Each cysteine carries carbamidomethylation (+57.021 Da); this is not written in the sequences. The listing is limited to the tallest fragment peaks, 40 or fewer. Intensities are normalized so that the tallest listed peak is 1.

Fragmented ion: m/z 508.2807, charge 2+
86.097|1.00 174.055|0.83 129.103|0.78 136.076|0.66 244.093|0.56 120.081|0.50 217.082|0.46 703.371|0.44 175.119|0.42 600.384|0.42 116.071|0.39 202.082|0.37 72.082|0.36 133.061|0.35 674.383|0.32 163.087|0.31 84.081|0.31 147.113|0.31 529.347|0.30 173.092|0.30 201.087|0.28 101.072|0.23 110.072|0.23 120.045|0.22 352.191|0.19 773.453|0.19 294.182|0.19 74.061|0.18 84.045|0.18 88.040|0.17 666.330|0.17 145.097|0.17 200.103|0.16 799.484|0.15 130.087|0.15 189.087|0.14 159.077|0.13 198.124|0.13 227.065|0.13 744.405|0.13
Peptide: TDAQAAVIAR
Posterior probability: 90%
Modifications: none; Matched intensity: 31%; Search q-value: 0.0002; Observed mass: 1014.547 Da; Residues whose order the peaks leave open: T1-D2, A3-Q4, A6-A9
Peak labels: immonium L/I (86.097) | b2 (217.082) | y1 (175.119) | y6 (600.384) | immonium V (72.082) | y5 (529.347) | immonium Q (101.072) | a1 (74.061) | immonium Q-NH3 (84.045) | immonium D (88.040) | y8 (799.484) | a2 (189.087)

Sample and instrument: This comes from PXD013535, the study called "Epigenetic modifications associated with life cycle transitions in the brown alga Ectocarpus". Sampled organism(s): Ectocarpus siliculosus. Recorded for this sample: strain: Ec32; material: histones from isolated nuclei; extract: acid-extracted histones, SDS-PAGE gel band, protease digest. Enzyme: trypsin. Fragmentation was carried out by HCD, with Q Exactive HF-X as the instrument.